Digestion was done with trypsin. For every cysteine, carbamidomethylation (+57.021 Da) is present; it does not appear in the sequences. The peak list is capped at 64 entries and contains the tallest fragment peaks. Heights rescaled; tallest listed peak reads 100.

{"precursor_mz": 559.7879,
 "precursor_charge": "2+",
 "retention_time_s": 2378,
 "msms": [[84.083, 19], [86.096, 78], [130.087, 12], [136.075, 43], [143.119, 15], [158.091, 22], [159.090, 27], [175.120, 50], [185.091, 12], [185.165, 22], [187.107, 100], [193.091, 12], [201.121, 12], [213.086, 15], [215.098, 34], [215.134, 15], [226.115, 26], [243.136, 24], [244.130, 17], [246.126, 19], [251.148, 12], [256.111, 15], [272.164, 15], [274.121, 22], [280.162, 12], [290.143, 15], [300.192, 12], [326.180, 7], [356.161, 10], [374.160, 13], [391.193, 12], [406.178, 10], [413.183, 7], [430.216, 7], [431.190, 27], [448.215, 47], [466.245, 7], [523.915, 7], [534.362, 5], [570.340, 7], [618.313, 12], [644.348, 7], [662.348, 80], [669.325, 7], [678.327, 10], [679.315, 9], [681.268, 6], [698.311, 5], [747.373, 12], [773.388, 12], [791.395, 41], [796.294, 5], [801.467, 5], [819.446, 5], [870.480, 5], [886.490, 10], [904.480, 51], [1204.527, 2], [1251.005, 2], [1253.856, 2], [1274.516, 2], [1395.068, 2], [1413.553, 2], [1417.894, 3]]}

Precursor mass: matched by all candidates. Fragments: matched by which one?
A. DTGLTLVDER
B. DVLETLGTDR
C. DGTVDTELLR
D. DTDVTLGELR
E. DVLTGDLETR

Answer: B
Matched b and y fragment ions: 1 for A, 8 for B, 1 for C, 2 for D and 4 for E.

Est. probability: 99%
Labelled peaks: 86.10 immonium L/I, 158.09 y1-NH3, 175.12 y1, 187.11 a2, 215.10 b2, 243.14 LE internal, 272.16 TLG internal, 290.14 y2, 300.19 a3, 374.16 y3-NH3, 391.19 y3, 430.22 y4-H2O, 431.19 y4-NH3, 448.22 y4, 644.35 y6-H2O, 662.35 y6, 773.39 y7-H2O, 791.40 y7, 886.49 y8-H2O, 904.48 y8